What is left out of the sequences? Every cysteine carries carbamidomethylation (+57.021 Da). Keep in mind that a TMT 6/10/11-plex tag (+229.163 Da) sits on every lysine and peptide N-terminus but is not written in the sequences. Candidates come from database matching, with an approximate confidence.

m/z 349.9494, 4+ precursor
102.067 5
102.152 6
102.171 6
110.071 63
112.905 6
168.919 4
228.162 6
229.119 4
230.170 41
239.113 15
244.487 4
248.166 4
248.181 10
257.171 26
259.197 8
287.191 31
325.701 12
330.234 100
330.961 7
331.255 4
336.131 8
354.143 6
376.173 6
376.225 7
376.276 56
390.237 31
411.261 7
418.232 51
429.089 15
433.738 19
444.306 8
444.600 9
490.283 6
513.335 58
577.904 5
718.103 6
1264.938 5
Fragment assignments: 376.28 y1, 513.34 y2, 257.17 y2²⁺, 325.70 y3²⁺, 376.23 y4²⁺, 433.74 y5²⁺, 490.28 y6²⁺, 287.19 b1, 418.23 b2, 259.20 a1, 390.24 a2, 229.12 internal LD, 239.11 internal TH, 336.13 internal DTH-H2O, 354.14 internal DTH, 376.17 internal THH, 110.07 imm(H), 230.17 tag ion
Plausible peptides:
1) GMLDTHHK - 0.99
Modified residues: only the fixed ones; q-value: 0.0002; Protein: Eukaryotic translation initiation factor 5 (Eif5, Q07205); Residues the ladder does not order: none

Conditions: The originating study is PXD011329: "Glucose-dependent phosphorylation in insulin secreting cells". Sample origin: Rattus norvegicus. Recorded for this sample: strain: INS-1E; material: cell lysate; medium: Krebs-Ringer bicarbonate HEPES buffer; multiplexed conditions: high glucose 16.7 mM and low glucose 2.5 mM at 5, 30 and 60 min. Cleavage enzyme: trypsin. Which instrument? LTQ Orbitrap Elite.